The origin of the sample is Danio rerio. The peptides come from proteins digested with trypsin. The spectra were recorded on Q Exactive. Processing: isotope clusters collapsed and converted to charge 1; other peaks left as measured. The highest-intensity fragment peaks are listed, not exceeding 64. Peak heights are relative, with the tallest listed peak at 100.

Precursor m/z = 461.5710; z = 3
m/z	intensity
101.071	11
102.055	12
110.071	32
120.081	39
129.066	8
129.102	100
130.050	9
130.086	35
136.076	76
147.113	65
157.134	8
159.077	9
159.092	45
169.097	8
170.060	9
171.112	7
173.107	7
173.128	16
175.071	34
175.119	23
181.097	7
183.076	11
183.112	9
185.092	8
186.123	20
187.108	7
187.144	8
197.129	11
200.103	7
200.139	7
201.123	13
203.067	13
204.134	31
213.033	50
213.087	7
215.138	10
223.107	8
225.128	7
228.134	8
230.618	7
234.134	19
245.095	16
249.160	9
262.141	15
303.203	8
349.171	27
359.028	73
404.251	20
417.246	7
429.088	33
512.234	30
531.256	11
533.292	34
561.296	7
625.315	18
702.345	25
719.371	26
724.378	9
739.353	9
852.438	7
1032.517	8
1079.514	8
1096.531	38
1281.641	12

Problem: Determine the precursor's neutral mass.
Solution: First m/z − 1.00728, then × 3: 1381.691 Da.

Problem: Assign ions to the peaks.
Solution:
- 147.113: y1 +K
- 262.141: y2 +D
- 349.171: y3 +S
- 512.234: y4 +Y
- 625.315: y5 +L
- 739.353: y6 +N
- 852.438: y7 +I
- 1096.531: y9 +PM[Oxidation]
- 1281.641: y11 +GK
- 159.077: b2 +TG
- 531.256: b5 +KPM[Oxidation]
- 561.296: b10++
- 129.102: y1-H2O
- 130.086: y1-NH3
- 1079.514: y9-NH3
- 136.076: immonium Y

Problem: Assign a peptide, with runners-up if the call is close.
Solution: TGKPM[Oxidation]INLYSDK (0.99)

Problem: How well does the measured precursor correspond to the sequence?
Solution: Referenced to the computed m/z of 461.5710, the error is 0.0 ppm.

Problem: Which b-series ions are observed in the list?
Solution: b2, b5 and b10.

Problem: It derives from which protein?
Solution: TAF15 RNA polymerase II, TATA box-binding protein (TBP)-associated factor (taf15, A1A5X7), residues 240 to 251.